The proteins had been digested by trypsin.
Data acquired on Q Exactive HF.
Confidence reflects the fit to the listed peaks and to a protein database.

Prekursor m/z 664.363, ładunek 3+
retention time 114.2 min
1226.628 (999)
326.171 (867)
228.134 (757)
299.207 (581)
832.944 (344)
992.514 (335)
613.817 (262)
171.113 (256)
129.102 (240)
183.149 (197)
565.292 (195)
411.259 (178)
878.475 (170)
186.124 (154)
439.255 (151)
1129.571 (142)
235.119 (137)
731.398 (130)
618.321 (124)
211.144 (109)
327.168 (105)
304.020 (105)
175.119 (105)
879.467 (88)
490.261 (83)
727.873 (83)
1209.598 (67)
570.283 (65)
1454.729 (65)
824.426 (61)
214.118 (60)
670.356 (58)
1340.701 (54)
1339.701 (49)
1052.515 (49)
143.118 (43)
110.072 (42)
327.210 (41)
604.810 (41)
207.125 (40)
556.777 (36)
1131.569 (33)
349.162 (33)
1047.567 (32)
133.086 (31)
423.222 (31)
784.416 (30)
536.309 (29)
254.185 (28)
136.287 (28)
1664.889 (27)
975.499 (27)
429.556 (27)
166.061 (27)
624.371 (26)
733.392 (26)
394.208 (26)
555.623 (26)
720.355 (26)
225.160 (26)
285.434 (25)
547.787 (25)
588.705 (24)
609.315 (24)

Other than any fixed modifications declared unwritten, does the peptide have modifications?
No reportable modification.

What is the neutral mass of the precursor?
Taking the proton mass 1.00728 off the m/z and then multiplying by 3 gives 1990.067 Da.

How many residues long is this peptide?
It contains 18 residues.

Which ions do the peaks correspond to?
* 175.119 = y1
* 490.261 = y4
* 618.321 = y5
* 731.398 = y6
* 878.475 = y7
* 992.514 = y8
* 1129.571 = y9
* 565.292 = y9²⁺
* 1226.628 = y10
* 613.817 = y10²⁺
* 1339.701 = y11
* 670.356 = y11²⁺
* 1454.729 = y12
* 727.873 = y12²⁺
* 784.416 = y13²⁺
* 1664.889 = y14
* 832.944 = y14²⁺
* 171.113 = b2
* 228.134 = b3
* 975.499 = y8-NH3
* 556.777 = y9-NH3²⁺
* 1209.598 = y10-NH3
* 604.810 = y10-H2O²⁺
* 824.426 = y14-NH3²⁺
* 143.118 = a2
* 183.149 = int. PL-CO
* 207.125 = int. PH-CO
* 211.144 = int. PL
* 214.118 = int. GGV
* 235.119 = int. PH
* 326.171 = int. PLD
* 349.162 = int. PHN
* 439.255 = int. PLDL
* 536.309 = int. PLDLP
* 609.315 = int. PHNFL
* 110.072 = imm. H
* 1340.701 = y11 isotope

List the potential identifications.
* IGGVPLDLPHNFLQSVER: 0.99

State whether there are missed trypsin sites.
Zero missed sites.

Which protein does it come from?
NADH-quinone oxidoreductase subunit D (nuoD, A0AAI8MLP0), residues 173 to 190.

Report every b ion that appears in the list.
b2 and b3.

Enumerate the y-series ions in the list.
y1, y4, y5, y6, y7, y8, y9, y10, y11, y12, y13 and y14.